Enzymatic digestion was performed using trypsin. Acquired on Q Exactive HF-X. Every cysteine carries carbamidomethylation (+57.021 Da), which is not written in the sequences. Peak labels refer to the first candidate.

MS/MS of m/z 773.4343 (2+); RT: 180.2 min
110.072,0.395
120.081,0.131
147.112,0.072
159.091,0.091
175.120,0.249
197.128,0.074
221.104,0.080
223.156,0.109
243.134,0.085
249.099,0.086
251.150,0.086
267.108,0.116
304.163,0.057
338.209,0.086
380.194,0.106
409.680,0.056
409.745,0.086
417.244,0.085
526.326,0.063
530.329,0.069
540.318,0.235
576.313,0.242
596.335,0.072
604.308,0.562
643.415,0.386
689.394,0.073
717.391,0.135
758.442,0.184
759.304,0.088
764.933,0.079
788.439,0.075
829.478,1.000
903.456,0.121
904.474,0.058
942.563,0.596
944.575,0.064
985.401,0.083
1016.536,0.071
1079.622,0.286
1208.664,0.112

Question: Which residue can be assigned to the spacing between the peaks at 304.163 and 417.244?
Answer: The step is 113.081; leucine or isoleucine (L/I) has residue mass 113.084 and matches it.

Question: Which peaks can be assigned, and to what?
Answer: 175.120: y1 | 304.163: y2 | 417.244: y3 | 530.329: y4 | 643.415: y5 | 758.442: y6 | 829.478: y7 | 942.563: y8 | 1079.622: y9 | 540.318: y9^2 | 1208.664: y10 | 338.209: b3 | 604.308: b5 | 717.391: b6 | 788.439: b7 | 903.456: b8 | 1016.536: b9 | 197.128: a2 | 576.313: a5 | 689.394: a6 | 764.933: p-NH3^2 | 223.156: int HI-CO | 243.134: int IE | 249.099: int EH-H2O | 251.150: int HI | 267.108: int EH | 380.194: int IEH | 110.072: imm. H

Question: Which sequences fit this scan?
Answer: [Gln->pyro-Glu]-QIIEHIADLLIER
Confidence: very high
Not ruled out: none found

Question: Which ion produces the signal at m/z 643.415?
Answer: Assignment for m/z 643.415: y5, i.e. the last 5 residues (LLIER), charge 1+.

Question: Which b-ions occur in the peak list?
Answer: b3, b5, b6, b7, b8 and b9.

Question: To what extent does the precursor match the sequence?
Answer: Error -1.4 ppm vs. calculated m/z 773.4354.

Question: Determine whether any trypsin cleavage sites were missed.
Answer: No, none.